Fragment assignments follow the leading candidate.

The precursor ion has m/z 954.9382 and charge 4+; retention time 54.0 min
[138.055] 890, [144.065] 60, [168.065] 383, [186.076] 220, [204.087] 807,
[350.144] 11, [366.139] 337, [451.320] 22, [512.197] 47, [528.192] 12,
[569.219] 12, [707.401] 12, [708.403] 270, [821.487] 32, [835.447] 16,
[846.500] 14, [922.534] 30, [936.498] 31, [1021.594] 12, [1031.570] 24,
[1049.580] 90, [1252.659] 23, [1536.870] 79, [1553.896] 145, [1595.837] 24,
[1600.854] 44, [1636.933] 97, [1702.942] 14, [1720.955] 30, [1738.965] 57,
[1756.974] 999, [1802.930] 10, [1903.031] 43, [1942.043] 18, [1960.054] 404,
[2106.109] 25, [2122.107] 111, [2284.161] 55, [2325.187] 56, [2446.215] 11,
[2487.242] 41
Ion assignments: 451.320: y1 | 708.403: y3 | 821.487: y4 | 922.534: y5 | 1021.594: y6 | 846.500: b6 | 138.055: HexNAc fragment oxonium | 144.065: HexNAc fragment oxonium | 168.065: HexNAc-2H2O oxonium | 186.076: HexNAc-H2O oxonium | 204.087: HexNAc oxonium | 366.139: HexHexNAc oxonium | 512.197: HexHexNAcFuc oxonium | 528.192: Hex2HexNAc oxonium | 1553.896: Y0 | 1756.974: Y1 | 1903.031: Y1+Fuc | 1960.054: Y2 | 2106.109: Y2+Fuc | 2122.107: Y3 | 2284.161: Y4 | 2446.215: Y5
Best candidate: (tmtpro)-GGNVTLPC(cam)K(tmtpro), glycosylated (about 2263 Da of glycan, composition uncertain) (0.90)
Observed mass: 3815.724 Da

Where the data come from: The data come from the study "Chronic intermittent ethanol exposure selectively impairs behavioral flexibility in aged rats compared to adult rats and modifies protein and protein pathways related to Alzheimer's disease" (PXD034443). The sample derives from Rattus norvegicus. Recorded for this sample: material: hippocampus; time: young adult (8 weeks old at start); tmt mix: ethanol gavage and water gavage rats; fraction: 4. Protein cleavage by trypsin. For these measurements the instrument was Q Exactive HF.